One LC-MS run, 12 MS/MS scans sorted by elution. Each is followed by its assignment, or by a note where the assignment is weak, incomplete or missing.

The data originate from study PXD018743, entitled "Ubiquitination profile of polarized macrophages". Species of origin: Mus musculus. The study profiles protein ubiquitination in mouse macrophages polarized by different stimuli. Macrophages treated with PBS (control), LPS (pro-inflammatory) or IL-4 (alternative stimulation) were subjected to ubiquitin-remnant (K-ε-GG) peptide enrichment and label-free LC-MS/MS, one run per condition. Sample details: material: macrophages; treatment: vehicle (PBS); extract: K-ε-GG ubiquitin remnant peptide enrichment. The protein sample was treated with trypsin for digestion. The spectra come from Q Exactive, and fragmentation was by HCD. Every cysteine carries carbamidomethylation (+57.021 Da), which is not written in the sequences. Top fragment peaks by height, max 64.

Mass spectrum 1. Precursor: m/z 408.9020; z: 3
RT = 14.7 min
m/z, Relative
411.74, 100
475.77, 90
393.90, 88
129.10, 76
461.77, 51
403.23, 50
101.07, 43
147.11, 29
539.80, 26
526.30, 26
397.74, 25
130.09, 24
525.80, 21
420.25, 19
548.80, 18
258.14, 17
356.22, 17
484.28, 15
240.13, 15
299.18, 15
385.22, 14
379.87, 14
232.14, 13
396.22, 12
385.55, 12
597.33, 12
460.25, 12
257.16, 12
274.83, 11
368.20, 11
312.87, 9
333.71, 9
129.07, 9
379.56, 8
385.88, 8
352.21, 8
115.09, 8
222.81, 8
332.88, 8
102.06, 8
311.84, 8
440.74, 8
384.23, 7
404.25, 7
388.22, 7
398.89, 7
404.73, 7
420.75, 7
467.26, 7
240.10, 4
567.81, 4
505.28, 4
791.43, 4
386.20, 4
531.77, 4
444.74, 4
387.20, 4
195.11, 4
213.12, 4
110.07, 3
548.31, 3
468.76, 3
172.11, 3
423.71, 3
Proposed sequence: no reliable match

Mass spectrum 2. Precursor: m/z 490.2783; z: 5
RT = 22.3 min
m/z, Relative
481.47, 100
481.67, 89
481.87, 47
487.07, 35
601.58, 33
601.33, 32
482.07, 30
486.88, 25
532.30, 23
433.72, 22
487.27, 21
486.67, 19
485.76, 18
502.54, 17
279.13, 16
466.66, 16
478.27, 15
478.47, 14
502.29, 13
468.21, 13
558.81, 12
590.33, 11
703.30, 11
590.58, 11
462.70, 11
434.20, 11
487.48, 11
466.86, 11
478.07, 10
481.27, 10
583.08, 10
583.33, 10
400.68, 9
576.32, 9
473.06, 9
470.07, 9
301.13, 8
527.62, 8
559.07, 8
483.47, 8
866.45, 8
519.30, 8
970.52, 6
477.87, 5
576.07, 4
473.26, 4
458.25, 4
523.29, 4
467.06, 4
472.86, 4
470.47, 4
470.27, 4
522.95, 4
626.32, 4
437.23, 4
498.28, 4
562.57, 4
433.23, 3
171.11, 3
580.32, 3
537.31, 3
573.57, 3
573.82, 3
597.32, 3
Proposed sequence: unidentified

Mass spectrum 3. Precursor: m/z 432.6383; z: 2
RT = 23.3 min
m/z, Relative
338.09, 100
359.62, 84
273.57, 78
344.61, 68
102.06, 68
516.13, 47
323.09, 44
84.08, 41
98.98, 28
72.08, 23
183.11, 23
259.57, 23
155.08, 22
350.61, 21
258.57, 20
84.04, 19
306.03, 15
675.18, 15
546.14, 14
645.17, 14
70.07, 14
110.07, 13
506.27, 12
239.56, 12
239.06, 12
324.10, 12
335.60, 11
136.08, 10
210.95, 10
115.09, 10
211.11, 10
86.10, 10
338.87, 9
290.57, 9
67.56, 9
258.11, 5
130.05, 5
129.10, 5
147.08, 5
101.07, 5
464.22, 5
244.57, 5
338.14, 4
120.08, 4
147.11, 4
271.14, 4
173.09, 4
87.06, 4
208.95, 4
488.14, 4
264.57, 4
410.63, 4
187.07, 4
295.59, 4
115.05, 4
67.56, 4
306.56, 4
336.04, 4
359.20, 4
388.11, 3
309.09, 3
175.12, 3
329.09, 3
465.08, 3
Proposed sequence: no peptide assigned

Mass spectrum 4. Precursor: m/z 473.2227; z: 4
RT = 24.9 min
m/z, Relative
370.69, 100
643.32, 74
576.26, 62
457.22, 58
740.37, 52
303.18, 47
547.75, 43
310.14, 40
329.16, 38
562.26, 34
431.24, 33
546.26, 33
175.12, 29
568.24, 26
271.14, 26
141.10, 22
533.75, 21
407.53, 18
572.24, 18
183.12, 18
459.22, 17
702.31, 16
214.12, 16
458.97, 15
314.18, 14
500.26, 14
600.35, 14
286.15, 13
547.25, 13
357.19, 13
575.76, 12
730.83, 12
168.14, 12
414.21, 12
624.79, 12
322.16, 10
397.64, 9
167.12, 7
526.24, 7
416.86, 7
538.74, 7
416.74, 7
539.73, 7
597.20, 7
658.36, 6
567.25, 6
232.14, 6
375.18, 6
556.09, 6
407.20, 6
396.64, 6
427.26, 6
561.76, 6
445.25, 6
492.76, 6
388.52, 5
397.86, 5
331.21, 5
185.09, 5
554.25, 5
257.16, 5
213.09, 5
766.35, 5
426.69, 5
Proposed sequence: no confident match

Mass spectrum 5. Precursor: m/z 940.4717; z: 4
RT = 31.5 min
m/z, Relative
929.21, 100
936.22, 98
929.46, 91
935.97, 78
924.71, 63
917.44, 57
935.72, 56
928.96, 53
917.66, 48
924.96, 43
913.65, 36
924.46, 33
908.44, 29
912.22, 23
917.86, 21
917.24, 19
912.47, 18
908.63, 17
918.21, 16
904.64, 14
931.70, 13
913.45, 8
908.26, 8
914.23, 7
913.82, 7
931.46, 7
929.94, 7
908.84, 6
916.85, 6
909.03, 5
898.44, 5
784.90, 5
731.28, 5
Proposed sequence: no confident match

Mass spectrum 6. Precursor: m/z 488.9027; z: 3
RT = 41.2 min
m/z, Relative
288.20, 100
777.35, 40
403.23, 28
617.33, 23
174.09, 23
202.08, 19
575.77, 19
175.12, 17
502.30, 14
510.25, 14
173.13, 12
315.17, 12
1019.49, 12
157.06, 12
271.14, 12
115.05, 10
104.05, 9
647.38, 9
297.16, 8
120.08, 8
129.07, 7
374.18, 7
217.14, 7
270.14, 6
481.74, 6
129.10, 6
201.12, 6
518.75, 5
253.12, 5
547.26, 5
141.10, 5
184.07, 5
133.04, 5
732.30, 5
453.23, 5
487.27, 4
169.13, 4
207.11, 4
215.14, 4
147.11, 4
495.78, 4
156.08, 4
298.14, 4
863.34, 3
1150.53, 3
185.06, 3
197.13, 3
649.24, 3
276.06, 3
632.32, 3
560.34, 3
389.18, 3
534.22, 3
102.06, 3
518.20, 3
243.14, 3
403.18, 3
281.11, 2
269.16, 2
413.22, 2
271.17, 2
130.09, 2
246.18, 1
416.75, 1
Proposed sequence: none found

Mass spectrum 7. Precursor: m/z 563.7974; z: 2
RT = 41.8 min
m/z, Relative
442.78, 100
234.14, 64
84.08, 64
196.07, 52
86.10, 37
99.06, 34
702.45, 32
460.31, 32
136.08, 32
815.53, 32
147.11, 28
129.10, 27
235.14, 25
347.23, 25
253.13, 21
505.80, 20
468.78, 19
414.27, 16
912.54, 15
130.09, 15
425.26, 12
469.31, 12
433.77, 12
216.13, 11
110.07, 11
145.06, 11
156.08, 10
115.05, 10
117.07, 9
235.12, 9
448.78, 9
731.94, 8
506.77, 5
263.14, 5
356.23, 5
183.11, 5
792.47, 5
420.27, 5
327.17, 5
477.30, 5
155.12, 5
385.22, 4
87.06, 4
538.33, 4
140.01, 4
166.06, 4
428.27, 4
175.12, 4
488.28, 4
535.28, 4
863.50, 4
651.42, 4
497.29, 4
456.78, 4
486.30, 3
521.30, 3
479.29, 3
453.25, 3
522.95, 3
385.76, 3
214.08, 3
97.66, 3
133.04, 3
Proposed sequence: no reliable match

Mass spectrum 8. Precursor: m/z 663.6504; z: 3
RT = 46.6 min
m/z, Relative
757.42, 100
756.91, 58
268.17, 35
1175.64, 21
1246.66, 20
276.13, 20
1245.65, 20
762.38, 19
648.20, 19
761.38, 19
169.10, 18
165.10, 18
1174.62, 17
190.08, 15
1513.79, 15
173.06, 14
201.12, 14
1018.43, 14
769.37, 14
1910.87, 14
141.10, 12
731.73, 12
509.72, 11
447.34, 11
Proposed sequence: not identified

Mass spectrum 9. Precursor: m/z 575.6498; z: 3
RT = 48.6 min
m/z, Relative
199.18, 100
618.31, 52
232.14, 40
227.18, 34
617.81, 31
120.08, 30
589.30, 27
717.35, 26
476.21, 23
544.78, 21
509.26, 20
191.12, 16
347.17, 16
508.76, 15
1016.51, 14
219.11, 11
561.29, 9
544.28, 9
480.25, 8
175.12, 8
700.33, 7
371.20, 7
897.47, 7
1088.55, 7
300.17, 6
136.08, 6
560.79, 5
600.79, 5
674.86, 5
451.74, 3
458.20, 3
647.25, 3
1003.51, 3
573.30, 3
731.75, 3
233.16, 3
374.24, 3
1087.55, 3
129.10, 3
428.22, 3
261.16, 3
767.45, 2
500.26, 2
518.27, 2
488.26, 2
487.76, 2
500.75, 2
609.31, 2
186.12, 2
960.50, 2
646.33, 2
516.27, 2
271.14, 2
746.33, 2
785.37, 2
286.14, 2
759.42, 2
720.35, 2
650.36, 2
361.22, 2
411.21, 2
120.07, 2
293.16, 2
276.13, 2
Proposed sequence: not identified

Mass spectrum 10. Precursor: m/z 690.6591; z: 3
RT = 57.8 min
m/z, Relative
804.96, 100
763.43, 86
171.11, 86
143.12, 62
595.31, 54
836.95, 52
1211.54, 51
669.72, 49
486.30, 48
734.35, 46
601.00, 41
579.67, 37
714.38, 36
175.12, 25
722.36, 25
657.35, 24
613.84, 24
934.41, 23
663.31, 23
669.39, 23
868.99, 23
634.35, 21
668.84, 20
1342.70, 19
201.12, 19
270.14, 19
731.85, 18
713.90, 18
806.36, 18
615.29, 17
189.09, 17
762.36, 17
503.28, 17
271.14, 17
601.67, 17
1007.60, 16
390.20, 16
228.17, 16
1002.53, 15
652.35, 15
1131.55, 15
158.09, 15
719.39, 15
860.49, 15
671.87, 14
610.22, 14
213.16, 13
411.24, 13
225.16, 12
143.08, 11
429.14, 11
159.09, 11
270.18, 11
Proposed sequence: VAVTDMK(gg)SDFQACLNEK [0.90]
Annotated peaks:
mz,ion
143.12,a2
171.11,b2
270.18,b3
390.20,y3
503.28,y4
663.31,y5
734.35,y6
1211.54,y10

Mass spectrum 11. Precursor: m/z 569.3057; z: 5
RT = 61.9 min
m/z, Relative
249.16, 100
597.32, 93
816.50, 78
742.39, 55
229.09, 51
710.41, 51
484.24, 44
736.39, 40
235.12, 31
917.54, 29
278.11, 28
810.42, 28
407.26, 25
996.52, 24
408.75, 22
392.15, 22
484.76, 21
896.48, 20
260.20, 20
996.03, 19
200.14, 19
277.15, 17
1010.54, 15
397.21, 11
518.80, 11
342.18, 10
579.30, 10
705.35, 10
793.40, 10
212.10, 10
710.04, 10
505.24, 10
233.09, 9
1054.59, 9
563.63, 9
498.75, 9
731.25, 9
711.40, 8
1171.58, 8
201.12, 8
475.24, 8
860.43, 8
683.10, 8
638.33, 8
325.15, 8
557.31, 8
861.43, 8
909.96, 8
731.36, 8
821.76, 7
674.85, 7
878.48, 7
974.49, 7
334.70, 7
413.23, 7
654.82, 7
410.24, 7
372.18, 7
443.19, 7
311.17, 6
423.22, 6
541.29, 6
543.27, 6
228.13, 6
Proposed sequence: not identified

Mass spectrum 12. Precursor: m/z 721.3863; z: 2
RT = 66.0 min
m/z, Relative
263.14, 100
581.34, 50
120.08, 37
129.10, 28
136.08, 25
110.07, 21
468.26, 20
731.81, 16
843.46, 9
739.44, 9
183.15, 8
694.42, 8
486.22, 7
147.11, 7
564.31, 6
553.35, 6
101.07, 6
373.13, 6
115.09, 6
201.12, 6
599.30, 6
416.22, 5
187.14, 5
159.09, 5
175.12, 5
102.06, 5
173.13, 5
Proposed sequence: not identified